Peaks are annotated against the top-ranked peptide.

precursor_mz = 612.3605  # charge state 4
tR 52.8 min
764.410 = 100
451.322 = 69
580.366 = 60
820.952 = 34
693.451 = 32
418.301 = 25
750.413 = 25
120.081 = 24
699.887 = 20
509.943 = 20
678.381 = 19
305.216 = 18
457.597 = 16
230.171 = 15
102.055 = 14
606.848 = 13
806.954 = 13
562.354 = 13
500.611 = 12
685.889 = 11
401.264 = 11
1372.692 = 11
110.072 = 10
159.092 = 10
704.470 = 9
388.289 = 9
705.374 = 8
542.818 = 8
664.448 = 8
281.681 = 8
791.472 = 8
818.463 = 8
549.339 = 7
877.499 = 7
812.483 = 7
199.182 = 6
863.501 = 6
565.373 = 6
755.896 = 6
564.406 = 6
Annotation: y1+ +K(+304.21) (451.322); y2+ +E (580.366); y3+ +L (693.451); b1+ +(+304.21)-L (418.301); b2+ +M (549.339); b3+ +E (678.381); b4+ +L (791.472); b6++ +HR (542.818); b7++ +Q (606.848); b8++ +W (699.887); b9++ +E (764.410); b9+++ (509.943); b10++ +L (820.952); b11++ +L (877.499); y2-H2O+ (562.354); y2-H2O++ (281.681); b9-NH3++ (755.896); imm E (102.055); imm H (110.072); imm W (159.092); tag ion (305.216)
Possible sequences:
* (+304.21)-LMELHRQWELLLEK(+304.21) - very high, 99%
Formula: C100[13C]14H186N24[15N]4O28S
Calculated monoisotopic mass: 2445.4063 Da
Mass error: +2.7 ppm
Intensity explained: 70%
Backbone bonds with an ion: 12 of 13
Precursor neutral mass: 2445.413 Da
Stretches of unproven order: H5-R6

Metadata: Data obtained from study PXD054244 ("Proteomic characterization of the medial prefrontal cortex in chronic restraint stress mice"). Sample: Mus musculus. The sample: material: medial prefrontal cortex. enzyme=trypsin. Acquired on Orbitrap Fusion Lumos.